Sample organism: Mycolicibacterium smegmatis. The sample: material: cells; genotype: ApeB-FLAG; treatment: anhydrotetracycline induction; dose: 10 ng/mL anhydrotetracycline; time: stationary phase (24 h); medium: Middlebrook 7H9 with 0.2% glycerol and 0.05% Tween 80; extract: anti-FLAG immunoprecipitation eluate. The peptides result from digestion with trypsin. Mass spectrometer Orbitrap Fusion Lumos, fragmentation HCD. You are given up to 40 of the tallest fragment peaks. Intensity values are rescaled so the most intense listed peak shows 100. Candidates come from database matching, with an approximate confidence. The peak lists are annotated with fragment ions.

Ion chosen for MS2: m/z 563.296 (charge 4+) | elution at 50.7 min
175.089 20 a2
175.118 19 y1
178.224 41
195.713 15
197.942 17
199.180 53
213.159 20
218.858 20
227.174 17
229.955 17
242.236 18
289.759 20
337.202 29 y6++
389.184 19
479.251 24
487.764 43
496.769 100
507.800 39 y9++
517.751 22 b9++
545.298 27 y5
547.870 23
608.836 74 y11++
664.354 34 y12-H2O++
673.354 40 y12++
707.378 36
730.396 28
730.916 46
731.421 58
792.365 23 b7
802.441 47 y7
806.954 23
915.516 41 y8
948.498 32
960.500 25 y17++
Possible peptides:
1. MAKFQADLEAMVLEKDAALR (prob. 99%)
Monoisotopic mass: 2249.1548 Da
Bonds covered: 10 of 19
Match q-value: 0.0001
Organism: Mycolicibacterium smegmatis